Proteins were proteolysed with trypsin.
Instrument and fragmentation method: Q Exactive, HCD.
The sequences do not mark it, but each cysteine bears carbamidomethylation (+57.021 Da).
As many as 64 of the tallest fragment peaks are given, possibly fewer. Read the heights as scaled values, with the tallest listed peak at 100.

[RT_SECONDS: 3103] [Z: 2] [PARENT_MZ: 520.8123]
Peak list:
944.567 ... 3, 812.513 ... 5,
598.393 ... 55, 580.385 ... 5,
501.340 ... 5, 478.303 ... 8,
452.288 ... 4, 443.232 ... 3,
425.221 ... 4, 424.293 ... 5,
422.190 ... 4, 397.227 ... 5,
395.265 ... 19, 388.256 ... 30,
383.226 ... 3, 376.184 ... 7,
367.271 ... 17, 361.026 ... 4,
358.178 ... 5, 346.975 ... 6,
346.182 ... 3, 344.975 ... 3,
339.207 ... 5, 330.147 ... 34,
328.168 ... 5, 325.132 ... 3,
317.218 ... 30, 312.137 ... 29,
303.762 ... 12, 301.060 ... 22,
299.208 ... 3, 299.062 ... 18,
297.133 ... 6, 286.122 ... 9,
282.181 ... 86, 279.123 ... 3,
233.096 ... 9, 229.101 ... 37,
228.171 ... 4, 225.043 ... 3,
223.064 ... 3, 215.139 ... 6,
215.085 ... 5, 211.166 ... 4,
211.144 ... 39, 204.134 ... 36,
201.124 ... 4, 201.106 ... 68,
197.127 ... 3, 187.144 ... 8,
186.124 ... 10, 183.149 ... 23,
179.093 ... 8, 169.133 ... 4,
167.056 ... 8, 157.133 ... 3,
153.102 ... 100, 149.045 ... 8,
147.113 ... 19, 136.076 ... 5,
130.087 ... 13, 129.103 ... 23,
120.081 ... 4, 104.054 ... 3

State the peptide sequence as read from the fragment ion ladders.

Precursor record: m/z 520.8123 | charge 2+ | neutral mass 1039.610 Da.

The y ions, taken from the C-terminus, build up from water plus a proton (19.018):
y1 147.113: +128.095 = K
y2 204.134: +57.021 = G
y3 317.218: +113.084 = L/I
y4 388.256: +71.038 = A
y5 501.340: +113.084 = L/I
y6 598.393: +97.053 = P
Between the last y ion and the whole peptide (MH+): 442.22 = residues not identified by this step

The b-ion series, read from the N-terminus, with a start of 1.007 (one proton):
b2 229.101: +228.094 = a gap (could be D + L/I, or E + V, or M + P, or N + N, in either order)
b3 330.147: +101.046 = T
b4 443.232: +113.085 = L/I

Result: [228.094 Da]TLPLALGK, incomplete where a mass is shown. Any L could be I.

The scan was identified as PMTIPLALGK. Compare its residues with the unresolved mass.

The gap of 228.094 is PM, calculated 228.093.
Its calculated mass is 1039.610 Da, and the precursor gives 1039.610.

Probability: 99%
What each peak is: 147.113 is y1; 204.134 is y2; 317.218 is y3; 388.256 is y4; 501.340 is y5; 598.393 is y6; 229.101 is b2; 330.147 is b3; 443.232 is b4; 129.103 is y1-H2O; 130.087 is y1-NH3; 186.124 is y2-H2O; 299.208 is y3-H2O; 312.137 is b3-H2O; 425.221 is b4-H2O; 201.106 is a2; 183.149 is int(IP-CO); 187.144 is int(TI-CO); 197.127 is int(TI-H2O); 211.144 is int(IP); 215.085 is int(MT-H2O); 215.139 is int(TI); 233.096 is int(MT); 282.181 is int(PLA); 328.168 is int(MTI-H2O); 346.182 is int(MTI); 395.265 is int(IPLA); 452.288 is int(PLALG); 104.054 is immonium M